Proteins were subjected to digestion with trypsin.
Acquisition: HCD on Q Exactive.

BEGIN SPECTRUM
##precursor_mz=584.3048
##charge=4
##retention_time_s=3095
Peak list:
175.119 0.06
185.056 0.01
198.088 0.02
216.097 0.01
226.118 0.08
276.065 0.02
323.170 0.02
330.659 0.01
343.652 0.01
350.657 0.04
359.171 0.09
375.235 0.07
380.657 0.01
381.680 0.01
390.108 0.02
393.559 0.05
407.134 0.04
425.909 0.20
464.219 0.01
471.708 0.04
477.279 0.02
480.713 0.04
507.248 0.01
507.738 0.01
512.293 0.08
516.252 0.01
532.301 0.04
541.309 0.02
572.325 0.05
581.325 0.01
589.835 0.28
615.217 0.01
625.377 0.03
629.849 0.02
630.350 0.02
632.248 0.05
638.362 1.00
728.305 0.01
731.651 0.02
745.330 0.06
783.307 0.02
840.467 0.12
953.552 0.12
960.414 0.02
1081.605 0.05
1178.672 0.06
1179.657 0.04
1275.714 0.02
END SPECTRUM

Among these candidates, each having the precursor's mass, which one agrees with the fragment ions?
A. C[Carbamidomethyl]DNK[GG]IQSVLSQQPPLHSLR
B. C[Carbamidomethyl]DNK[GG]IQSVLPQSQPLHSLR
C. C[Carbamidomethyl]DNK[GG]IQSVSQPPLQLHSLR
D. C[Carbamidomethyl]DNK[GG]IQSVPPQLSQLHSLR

Which one? D, C[Carbamidomethyl]DNK[GG]IQSVPPQLSQLHSLR. b and y ions with a match: 13 for A, 13 for B, 13 for C and 21 for D.

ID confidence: very strong, 99%
Assigned peaks:
- 175.119: y1
- 375.235: y3
- 512.293: y4
- 625.377: y5
- 840.467: y7
- 953.552: y8
- 477.279: y8++
- 1081.605: y9
- 541.309: y9++
- 1178.672: y10
- 589.835: y10++
- 393.559: y10+++
- 1275.714: y11
- 638.362: y11++
- 425.909: y11+++
- 276.065: b2
- 390.108: b3
- 632.248: b4
- 745.330: b5
- 960.414: b7
- 480.713: b7++
- 532.301: y9-H2O++
- 581.325: y10-NH3++
- 629.849: y11-NH3++
- 615.217: b4-NH3
- 728.305: b5-NH3
- 471.708: b7-H2O++
- 198.088: int. QS-H2O
- 216.097: int. QS
- 226.118: int. PQ
- 323.170: int. PPQ
- 630.350: y11-NH3++ M+1